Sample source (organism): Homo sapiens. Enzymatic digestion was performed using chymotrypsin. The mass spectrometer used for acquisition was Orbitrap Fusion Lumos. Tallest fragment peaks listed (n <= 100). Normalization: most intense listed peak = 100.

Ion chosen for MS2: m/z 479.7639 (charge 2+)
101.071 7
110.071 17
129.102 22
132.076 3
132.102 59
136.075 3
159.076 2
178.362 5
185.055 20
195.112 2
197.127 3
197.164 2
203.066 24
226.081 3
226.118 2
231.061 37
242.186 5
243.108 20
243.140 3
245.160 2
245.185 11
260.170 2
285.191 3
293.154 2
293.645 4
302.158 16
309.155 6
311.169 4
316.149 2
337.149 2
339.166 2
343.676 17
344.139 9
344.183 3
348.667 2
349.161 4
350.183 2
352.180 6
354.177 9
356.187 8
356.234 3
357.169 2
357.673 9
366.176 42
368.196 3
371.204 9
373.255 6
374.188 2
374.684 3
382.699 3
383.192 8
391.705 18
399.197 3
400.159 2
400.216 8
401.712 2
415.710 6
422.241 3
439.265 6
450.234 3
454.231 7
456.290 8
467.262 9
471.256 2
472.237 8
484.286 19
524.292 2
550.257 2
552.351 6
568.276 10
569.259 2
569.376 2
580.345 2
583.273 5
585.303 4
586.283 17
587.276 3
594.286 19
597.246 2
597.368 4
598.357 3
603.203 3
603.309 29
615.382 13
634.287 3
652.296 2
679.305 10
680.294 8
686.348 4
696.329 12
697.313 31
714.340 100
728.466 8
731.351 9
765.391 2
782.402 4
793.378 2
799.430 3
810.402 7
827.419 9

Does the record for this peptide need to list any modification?
Modifications to report: none.

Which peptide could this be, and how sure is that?
1. DDLKNQIL - high
2. DDLKNQII - very low

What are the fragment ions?
101.071 -> imm Q, 132.102 -> y1, 203.066 -> a2, 231.061 -> b2, 242.186 -> internal LK, 243.108 -> internal NQ, 245.185 -> y2, 293.645 -> b5(2+), 316.149 -> a3, 344.139 -> b3, 348.667 -> b6-H2O(2+), 349.161 -> b6-NH3(2+), 357.673 -> b6(2+), 371.204 -> internal KNQ, 454.231 -> b4-H2O, 471.256 -> precursor-NH3(2+), 472.237 -> b4, 484.286 -> internal LKNQ, 568.276 -> b5-H2O, 569.259 -> b5-NH3, 586.283 -> b5, 598.357 -> y5-NH3, 615.382 -> y5, 686.348 -> a6, 696.329 -> b6-H2O, 697.313 -> b6-NH3, 714.340 -> b6, 728.466 -> y6, 799.430 -> a7, 810.402 -> b7-NH3, 827.419 -> b7

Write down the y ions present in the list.
y1, y2, y5 and y6.

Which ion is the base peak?
What appears at m/z 714.340 is b6, namely the first 6 residues (DDLKNQ), charge 1+.

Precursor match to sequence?
Compared with the calculated m/z (479.7638), the error amounts to +0.1 ppm.